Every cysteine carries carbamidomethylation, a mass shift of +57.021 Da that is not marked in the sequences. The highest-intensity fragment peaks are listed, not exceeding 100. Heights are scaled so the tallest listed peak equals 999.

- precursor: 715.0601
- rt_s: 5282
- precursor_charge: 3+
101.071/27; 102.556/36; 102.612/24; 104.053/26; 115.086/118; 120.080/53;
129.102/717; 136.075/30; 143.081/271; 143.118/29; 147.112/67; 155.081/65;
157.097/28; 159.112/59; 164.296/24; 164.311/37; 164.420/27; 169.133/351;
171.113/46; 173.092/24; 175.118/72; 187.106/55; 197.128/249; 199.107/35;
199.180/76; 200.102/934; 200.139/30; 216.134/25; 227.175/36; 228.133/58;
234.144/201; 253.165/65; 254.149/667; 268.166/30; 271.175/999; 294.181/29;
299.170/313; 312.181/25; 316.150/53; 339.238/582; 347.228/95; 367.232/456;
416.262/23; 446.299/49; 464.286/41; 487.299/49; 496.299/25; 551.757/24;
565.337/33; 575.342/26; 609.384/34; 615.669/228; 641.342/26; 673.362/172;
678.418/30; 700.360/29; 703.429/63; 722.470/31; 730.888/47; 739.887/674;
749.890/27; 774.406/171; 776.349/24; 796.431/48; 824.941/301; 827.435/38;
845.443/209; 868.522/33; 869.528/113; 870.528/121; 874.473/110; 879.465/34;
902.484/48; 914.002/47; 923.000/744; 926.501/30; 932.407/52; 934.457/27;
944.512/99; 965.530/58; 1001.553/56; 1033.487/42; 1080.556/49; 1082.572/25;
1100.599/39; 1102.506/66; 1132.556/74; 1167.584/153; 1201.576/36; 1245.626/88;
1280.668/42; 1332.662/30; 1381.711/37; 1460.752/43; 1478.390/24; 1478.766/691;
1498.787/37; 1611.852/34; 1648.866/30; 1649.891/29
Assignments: [(147.112, "y1"), (234.144, "y2"), (347.228, "y3"), (446.299, "y4"), (575.342, "y5"), (703.429, "y6"), (965.530, "y8"), (1080.556, "y9"), (1167.584, "y10"), (1280.668, "y11"), (1381.711, "y12"), (1478.766, "y13"), (739.887, "y13^2+"), (796.431, "y14^2+"), (1648.866, "y15"), (824.941, "y15^2+"), (874.473, "y16^2+"), (923.000, "y17^2+"), (143.081, "b2"), (200.102, "b3"), (299.170, "b4"), (129.102, "y1-H2O"), (216.134, "y2-H2O"), (1460.752, "y13-H2O"), (730.888, "y13-H2O^2+"), (914.002, "y17-H2O^2+"), (115.086, "a2"), (271.175, "a4"), (143.118, "int GL-CO"), (157.097, "int GV"), (169.133, "int VP-CO"), (171.113, "int GL"), (197.128, "int VP"), (199.107, "int PT"), (228.133, "int AGV"), (254.149, "int GVP"), (268.166, "int GLP"), (316.150, "int LSD"), (367.232, "int PVGL"), (464.286, "int PVGLP"), (120.080, "immonium F")]
Interpretation: AAGVPVGLPTLSDFDKEVISK
Confidence: 99%
Runners-up: none close
Molecular formula: C97H159N23O31
Theoretical neutral mass: 2142.1572 Da
Explained intensity: 71%

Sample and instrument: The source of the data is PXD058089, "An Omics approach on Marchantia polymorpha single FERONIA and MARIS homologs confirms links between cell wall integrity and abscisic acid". Species of origin: Marchantia polymorpha. Sample conditions: run type: fraction series; material: thallus with rhizoids; pooled conditions: Tak-1, Tak-2, Mpfer-1, Mpmri-1; extract: strong cation exchange fractionation; fraction: SCX fraction 6. The proteins were cleaved with trypsin. The fragmentation method was HCD, and the measurements were made on Q Exactive Plus.